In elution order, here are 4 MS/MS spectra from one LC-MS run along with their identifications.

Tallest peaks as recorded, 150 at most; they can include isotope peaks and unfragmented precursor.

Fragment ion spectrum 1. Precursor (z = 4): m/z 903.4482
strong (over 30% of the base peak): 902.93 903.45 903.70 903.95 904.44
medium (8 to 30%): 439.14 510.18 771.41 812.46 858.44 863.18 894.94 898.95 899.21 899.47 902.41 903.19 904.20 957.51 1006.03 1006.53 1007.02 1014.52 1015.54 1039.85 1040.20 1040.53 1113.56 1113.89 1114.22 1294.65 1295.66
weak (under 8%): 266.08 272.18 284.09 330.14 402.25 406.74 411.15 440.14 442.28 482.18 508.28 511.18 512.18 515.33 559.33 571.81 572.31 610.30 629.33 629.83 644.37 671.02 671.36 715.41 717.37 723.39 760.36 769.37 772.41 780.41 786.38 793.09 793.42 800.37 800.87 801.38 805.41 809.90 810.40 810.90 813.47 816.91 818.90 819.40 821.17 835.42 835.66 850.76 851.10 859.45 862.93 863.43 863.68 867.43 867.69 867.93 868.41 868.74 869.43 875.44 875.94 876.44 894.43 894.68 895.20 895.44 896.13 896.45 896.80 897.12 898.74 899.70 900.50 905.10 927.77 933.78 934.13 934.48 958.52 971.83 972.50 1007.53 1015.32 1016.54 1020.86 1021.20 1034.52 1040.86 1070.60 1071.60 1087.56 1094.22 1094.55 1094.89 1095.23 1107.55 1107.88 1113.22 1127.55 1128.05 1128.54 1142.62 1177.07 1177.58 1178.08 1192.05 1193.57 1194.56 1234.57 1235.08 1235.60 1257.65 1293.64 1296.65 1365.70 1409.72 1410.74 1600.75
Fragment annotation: 330.14 b4 | 402.25 y4 | 406.74 y8++ | 515.33 y5 | 571.81 y11++ | 572.31 y11++ isotope | 629.33 y12++ | 629.83 y12++ isotope | 644.37 y6 | 671.02 y20+++ | 671.36 y20+++ isotope | 715.41 y7 | 793.09 y23+++ | 800.37 b15++ | 800.87 b15++ isotope | 801.38 b15++ 2nd isotope | 812.46 y8 | 813.47 y8 isotope | 868.41 b17-H2O++ | 896.13 y26+++ | 898.95 precursor-NH3++++ | 957.51 y19++ | 971.83 y28+++ | 1006.03 y20++ | 1006.53 y20++ isotope | 1007.02 y20++ 2nd isotope | 1007.53 y20++ 3rd isotope | 1014.52 y10 | 1020.86 y29+++ | 1021.20 y29+++ isotope | 1039.85 y30+++ | 1040.20 y30+++ isotope | 1040.53 y30+++ 2nd isotope | 1040.86 y30+++ 3rd isotope | 1094.22 y31+++ | 1094.55 y31+++ isotope | 1113.22 y32+++ | 1113.56 y32+++ isotope | 1113.89 y32+++ 2nd isotope | 1114.22 y32+++ 3rd isotope | 1127.55 b22++ | 1128.05 b22++ isotope | 1128.54 b22++ 2nd isotope | 1142.62 y11 | 1177.07 b23++ | 1177.58 b23++ isotope | 1178.08 b23++ 2nd isotope | 1234.57 b24++ | 1235.08 b24++ isotope | 1257.65 y12 | 1409.72 y14-H2O
Putative peptide: GSQGYGFNLHGDKTHPGQTISAVDKDSPAEIGGLR via the M+1 peak (prob. 98%)

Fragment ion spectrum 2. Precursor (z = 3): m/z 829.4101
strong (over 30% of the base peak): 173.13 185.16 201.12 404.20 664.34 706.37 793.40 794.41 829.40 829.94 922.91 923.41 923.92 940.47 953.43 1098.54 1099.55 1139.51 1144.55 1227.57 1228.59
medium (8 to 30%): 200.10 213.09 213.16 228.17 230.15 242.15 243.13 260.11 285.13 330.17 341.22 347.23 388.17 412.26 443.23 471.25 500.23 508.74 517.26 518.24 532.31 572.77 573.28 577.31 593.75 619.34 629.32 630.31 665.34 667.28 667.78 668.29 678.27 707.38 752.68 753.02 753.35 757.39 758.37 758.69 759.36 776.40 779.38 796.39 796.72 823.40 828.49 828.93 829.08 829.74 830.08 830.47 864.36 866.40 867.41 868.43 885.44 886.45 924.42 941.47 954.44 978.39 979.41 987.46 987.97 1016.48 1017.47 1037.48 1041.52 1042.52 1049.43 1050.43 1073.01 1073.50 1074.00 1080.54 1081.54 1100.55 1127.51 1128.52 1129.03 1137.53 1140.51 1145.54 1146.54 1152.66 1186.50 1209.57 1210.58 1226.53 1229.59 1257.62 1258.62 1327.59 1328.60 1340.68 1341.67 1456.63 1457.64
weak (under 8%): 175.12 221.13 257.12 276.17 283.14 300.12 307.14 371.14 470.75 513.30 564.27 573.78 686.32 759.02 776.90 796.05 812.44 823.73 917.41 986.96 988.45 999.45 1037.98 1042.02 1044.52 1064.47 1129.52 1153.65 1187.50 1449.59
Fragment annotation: 185.16 a2 | 213.16 b2 | 307.14 y2 | 341.22 b3 | 404.20 y3 | 412.26 b4 | 500.23 y4-H2O | 513.30 b5 | 518.24 y4 | 593.75 y9++ | 667.28 y10++ | 667.78 y10++ isotope | 668.29 y10++ 2nd isotope | 678.27 y5 | 796.05 y20+++ | 796.39 y20+++ isotope | 796.72 y20+++ 2nd isotope | 823.40 precursor-NH3+++ | 823.73 precursor-NH3+++ isotope | 829.08 precursor+++ | 864.36 y6 | 922.91 y15++ | 923.41 y15++ isotope | 923.92 y15++ 2nd isotope | 924.42 y15++ 3rd isotope | 978.39 y7 | 986.96 y16++ | 987.46 y16++ isotope | 1037.48 y17++ | 1037.98 y17++ isotope | 1041.52 b18++ | 1042.02 b18++ isotope | 1049.43 y8 | 1050.43 y8 isotope | 1073.01 y18++ | 1073.50 y18++ isotope | 1074.00 y18++ 2nd isotope | 1128.52 y19-NH3++ | 1129.03 y19-NH3++ isotope | 1129.52 y19-NH3++ 2nd isotope | 1152.66 b11 | 1153.65 b11 isotope | 1186.50 y9 | 1187.50 y9 isotope
Putative peptide: VLQATKPTVVDFHANWC[+57.0215]NPC[+57.0215]K via the M+1 peak (prob. 99%)

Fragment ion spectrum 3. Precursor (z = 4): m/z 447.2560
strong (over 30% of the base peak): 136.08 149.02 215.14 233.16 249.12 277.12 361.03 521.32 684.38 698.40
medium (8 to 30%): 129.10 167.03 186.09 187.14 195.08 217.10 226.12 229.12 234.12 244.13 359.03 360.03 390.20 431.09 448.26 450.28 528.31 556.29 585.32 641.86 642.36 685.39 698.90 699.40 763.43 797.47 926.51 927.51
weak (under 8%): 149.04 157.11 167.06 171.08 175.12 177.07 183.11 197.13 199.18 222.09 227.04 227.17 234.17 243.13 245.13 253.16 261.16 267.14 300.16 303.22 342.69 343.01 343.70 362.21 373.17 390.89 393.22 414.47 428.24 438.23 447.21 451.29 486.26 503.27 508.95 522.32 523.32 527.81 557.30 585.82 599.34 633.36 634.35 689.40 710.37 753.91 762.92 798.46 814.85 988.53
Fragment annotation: 129.10 y1-H2O | 136.08 Imm-Y | 233.16 a2 | 234.17 a2 isotope | 261.16 b2 | 303.22 y2 | 342.69 y5++ | 362.21 a3 | 373.17 internal-DKE | 390.20 b3 | 428.24 y10+++ | 450.28 y3 | 451.29 y3 isotope | 486.26 b8-NH3++ | 508.95 y12+++ | 521.32 y4 | 522.32 y4 isotope | 527.81 y8++ | 528.31 y8++ isotope | 585.32 y9++ | 585.82 y9++ isotope | 633.36 y10-NH3++ | 641.86 y10++ | 642.36 y10++ isotope | 684.38 y5 | 685.39 y5 isotope | 689.40 y11-H2O++ | 698.40 y11++ | 698.90 y11++ isotope | 699.40 y11++ 2nd isotope | 753.91 y12-H2O++ | 762.92 y12++ | 797.47 y6 | 926.51 y7 | 927.51 y7 isotope | 988.53 b8
Putative peptide: LFELLDKEIYAFRK via the M+1 peak (prob. 99%)

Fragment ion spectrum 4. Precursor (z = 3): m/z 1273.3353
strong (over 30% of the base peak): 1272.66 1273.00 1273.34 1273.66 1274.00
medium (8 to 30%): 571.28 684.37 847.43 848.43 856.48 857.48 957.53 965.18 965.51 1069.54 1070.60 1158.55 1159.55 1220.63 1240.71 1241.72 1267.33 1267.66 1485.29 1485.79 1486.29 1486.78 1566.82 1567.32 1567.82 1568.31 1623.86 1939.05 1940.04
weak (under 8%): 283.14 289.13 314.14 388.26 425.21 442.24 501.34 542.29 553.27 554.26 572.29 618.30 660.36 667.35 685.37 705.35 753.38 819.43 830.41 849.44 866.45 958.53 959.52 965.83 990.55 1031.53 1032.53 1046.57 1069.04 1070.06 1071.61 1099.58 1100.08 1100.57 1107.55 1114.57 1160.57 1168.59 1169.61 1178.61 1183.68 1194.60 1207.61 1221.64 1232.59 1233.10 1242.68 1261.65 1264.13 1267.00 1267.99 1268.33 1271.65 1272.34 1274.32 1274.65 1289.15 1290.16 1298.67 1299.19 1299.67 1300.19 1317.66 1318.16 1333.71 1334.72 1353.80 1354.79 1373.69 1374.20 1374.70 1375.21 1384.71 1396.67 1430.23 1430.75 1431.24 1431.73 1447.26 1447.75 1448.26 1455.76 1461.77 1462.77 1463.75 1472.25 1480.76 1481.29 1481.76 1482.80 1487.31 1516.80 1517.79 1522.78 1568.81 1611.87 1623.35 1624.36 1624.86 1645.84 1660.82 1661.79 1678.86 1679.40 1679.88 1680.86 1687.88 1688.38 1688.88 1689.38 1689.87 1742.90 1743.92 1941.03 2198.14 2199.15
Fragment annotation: 289.13 internal-C[+57.0215]K | 314.14 b4 | 388.26 y4 | 425.21 b5-NH3 | 442.24 b5 | 501.34 y5 | 553.27 b6-H2O | 554.26 b6-NH3 | 571.28 b6 | 572.29 b6 isotope | 667.35 b7-NH3 | 684.37 b7 | 685.37 b7 isotope | 819.43 a8 | 830.41 b8-NH3 | 847.43 b8 | 848.43 b8 isotope | 849.44 b8 2nd isotope | 856.48 y8 | 857.48 y8 isotope | 957.53 y9 | 958.53 y9 isotope | 1070.60 y10 | 1071.61 y10 isotope | 1107.55 b10 | 1169.61 y21-NH3++ | 1183.68 y11 | 1220.63 b11 | 1221.64 b11 isotope | 1240.71 y12 | 1241.72 y12 isotope | 1267.00 precursor-NH3+++ | 1267.33 precursor-NH3+++ isotope | 1267.66 precursor-NH3+++ 2nd isotope | 1267.99 precursor-NH3+++ 3rd isotope | 1290.16 y23-NH3++ | 1298.67 y23++ | 1333.71 b12 | 1334.72 b12 isotope | 1353.80 y13 | 1354.79 y13 isotope | 1373.69 b24++ | 1374.20 b24++ isotope | 1374.70 b24++ 2nd isotope | 1375.21 b24++ 3rd isotope | 1430.23 b25++ | 1461.77 b13 | 1462.77 b13 isotope | 1472.25 b26-NH3++ | 1480.76 b26++ | 1485.29 y26++ | 1485.79 y26++ isotope | 1486.29 y26++ 2nd isotope | 1486.78 y26++ 3rd isotope | 1566.82 y27++ | 1567.32 y27++ isotope | 1567.82 y27++ 2nd isotope | 1568.31 y27++ 3rd isotope | 1611.87 y15 | 1623.35 y28++ | 1623.86 y28++ isotope | 1624.36 y28++ 2nd isotope | 1624.86 y28++ 3rd isotope | 1678.86 y29-H2O++ | 1679.40 y29-NH3++ | 1687.88 y29++ | 1688.38 y29++ isotope | 1688.88 y29++ 2nd isotope | 1689.38 y29++ 3rd isotope | 1742.90 y16 | 1939.05 y18 | 1940.04 y18 isotope | 1941.03 y18 2nd isotope
Putative peptide: AAGNKEIYPYILQQC[+57.0215]KPVMEELGILTPEELGLAK via the M+2 peak (prob. 98%)

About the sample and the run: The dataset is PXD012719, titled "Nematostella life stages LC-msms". The sample was obtained from Nematostella vectensis. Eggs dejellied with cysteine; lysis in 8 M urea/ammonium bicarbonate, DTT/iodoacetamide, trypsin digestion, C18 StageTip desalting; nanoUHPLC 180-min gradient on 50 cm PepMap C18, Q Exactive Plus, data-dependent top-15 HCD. Protein digestion was performed with trypsin. Fragmentation: HCD.